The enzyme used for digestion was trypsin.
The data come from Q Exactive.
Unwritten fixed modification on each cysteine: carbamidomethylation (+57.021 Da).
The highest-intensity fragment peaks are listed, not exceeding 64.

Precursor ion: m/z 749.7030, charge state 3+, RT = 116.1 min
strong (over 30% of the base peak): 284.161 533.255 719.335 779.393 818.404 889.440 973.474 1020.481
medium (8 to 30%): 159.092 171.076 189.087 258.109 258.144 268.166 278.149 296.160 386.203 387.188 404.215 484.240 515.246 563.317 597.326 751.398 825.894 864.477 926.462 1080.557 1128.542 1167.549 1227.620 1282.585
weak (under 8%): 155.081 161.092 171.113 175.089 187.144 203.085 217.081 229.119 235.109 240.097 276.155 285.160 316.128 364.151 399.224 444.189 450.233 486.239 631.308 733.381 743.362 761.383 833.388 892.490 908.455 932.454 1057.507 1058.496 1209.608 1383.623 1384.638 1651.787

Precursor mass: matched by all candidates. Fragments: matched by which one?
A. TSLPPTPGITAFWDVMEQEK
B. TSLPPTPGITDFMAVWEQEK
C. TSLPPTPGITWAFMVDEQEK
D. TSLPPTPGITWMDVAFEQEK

Pick B, TSLPPTPGITDFMAVWEQEK.

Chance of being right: 99%
Interpreted peaks: 155.081 [internal PG], 159.092 [Imm-W], 161.092 [a(2)], 171.076 [b(2)-H2O], 171.113 [internal GI], 175.089 [internal MA-CO], 189.087 [b(2)], 203.085 [internal MA], 217.081 [internal TD], 240.097 [internal EQ-H2O], 258.109 [internal EQ], 258.144 [y(2)-H2O], 268.166 [internal PGI], 276.155 [y(2)], 278.149 [internal PPT-H2O], 284.161 [b(3)-H2O], 296.160 [internal PPT], 316.128 [internal WE], 364.151 [internal TDF], 386.203 [y(3)-H2O], 387.188 [y(3)-NH3], 399.224 [b(4)], 404.215 [y(3)], 444.189 [internal WEQ], 450.233 [internal PPTPG], 484.240 [internal PGITD], 515.246 [y(4)-H2O], 533.255 [y(4)], 563.317 [internal PPTPGI], 597.326 [b(6)], 631.308 [internal PGITDF], 719.335 [y(5)], 733.381 [b(8)-H2O], 751.398 [b(8)], 818.404 [y(6)], 825.894 [y(14)^2], 864.477 [b(9)], 889.440 [y(7)], 973.474 [y(17)^2], 1020.481 [y(8)], 1080.557 [b(11)], 1167.549 [y(9)], 1209.608 [b(12)-H2O], 1227.620 [b(12)], 1282.585 [y(10)], 1383.623 [y(11)]